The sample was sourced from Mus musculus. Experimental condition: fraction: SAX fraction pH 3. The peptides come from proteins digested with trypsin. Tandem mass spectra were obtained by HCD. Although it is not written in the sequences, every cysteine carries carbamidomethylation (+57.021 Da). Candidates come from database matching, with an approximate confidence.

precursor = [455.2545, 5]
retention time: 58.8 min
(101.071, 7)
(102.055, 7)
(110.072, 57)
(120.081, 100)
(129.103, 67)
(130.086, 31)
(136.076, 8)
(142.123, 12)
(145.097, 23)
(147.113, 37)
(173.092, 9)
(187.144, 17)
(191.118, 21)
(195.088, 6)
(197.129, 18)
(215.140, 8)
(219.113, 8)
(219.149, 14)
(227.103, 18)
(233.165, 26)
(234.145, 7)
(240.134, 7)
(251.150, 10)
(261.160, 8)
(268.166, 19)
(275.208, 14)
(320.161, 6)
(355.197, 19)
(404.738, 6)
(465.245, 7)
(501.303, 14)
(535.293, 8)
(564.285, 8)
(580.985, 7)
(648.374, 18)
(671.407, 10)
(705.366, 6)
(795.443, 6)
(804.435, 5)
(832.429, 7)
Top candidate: ITAFVVERSFGGVTHGLPEKK (prob. 90%)
Modified residues: none
Formula: C104H166N28O29
Monoisotopic mass: 2271.2376 Da
Error: -0.6 ppm
Explained intensity: 76%
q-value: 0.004
Organism: Mus musculus
Measured neutral mass: 2271.236 Da
Peak annotations:
120.081  Imm-F
129.103  y1-H2O
110.072  Imm-H
147.113  y1
130.086  y1-NH3
145.097  internal TA-CO
191.118  internal AF-CO
268.166  b3-H2O
355.197  internal PEK
197.129  b2-H2O
227.103  internal PE
187.144  a2
501.303  y4
275.208  y2
671.407  y6
173.092  internal TA
219.113  internal AF
215.140  b2
580.985  y16+++
102.055  Imm-E
195.088  internal HG
320.161  internal TAF
404.738  y7++